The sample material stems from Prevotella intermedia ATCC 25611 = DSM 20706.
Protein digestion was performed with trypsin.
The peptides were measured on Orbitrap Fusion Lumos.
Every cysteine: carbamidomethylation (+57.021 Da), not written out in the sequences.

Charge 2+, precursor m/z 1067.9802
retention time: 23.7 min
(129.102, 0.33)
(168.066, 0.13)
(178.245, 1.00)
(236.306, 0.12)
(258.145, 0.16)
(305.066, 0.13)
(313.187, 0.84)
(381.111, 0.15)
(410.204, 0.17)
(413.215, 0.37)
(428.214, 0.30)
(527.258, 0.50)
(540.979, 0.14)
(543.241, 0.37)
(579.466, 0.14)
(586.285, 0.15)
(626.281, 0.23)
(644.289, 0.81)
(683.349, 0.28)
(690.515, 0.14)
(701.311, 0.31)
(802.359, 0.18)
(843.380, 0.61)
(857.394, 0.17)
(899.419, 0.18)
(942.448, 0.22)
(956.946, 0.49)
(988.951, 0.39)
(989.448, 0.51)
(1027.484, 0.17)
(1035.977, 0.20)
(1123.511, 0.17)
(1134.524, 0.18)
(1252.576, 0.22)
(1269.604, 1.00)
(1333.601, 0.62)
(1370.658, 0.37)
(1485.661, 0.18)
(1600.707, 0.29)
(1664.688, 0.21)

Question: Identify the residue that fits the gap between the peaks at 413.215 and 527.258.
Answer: A gap of 114.043 fits asparagine (N), residue mass 114.043.

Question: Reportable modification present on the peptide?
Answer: Yes, specifically oxidation on M10.

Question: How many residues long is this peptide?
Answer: 19 residues in total.

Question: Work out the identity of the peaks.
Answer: {"413.22": "y3 +HEK", "527.26": "y4 +N", "683.35": "y6 +GV", "843.38": "y7 +C", "942.45": "y8 +V", "1333.60": "y11 +PM[Oxidation]F", "988.95": "y17^2+", "586.29": "b6", "701.31": "b7 +D", "802.36": "b8 +T", "899.42": "b9 +P", "129.10": "y1-H2O", "258.15": "y2-H2O", "1269.60": "y11-CH4SO", "1370.66": "y12-CH4SO", "1600.71": "y14-CH4SO", "956.95": "y17-CH4SO^2+", "1035.98": "precursor-CH4SO^2+", "313.19": "internal-PSK", "428.21": "internal-PSKD", "543.24": "internal-PSKDD", "644.29": "internal-PSKDDT", "989.45": "y17^2+ 13C"}

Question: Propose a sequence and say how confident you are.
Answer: {"SAPSKDDTPM[Oxidation]FVCGVNHEK": 0.98}

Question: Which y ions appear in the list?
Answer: y3, y4, y6, y7, y8, y11 and y17.

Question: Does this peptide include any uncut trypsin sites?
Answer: 1 (after K5).

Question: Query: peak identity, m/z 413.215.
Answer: What appears at m/z 413.215 is y3, namely the last 3 residues (HEK), charge 1+.